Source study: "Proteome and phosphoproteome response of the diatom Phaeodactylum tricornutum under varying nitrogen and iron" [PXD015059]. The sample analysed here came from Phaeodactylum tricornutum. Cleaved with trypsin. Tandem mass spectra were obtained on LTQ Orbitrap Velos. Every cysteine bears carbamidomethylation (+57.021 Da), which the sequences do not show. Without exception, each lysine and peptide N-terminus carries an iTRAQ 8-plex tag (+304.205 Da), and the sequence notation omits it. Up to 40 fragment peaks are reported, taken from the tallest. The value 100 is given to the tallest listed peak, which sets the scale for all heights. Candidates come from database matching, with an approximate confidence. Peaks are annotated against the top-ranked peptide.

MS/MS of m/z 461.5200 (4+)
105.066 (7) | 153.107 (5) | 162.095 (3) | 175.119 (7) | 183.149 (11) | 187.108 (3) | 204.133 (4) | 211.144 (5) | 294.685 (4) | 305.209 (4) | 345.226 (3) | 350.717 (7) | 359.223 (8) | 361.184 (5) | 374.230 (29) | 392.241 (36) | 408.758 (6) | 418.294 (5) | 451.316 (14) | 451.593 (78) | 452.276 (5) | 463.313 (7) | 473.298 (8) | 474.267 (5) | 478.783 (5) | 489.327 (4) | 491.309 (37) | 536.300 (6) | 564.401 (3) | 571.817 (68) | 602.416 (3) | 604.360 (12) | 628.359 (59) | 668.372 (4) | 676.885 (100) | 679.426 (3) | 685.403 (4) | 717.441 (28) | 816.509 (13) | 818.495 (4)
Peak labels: 175.12 y1, 183.15 internal PL-CO, 211.14 internal PL, 361.18 y3, 392.24 b1, 451.59 y12³⁺, 463.31 a2, 473.30 b2-H2O, 474.27 y4, 478.78 y8²⁺, 491.31 b2, 536.30 y9²⁺, 571.82 y10²⁺, 628.36 y11²⁺, 668.37 y12-NH3²⁺, 676.89 y12²⁺, 685.40 b10²⁺
Best match: SVPLADRVNLLADR, probability 0.99
Modifications: only the fixed ones
Molecular formula: C73[13C]7H139N24[15N]O24
Monoisotopic mass: 1842.0630 Da
Intensity explained: 72%
Bond coverage: 9 of 13
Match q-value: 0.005
From protein: magnesium chelatase (CHLH, B5Y3F4)
Residues: 426-439
Taxon: Phaeodactylum tricornutum
Measured neutral mass: 1842.051 Da
Order not fixed by the main ion series: R7-L10, A12-D13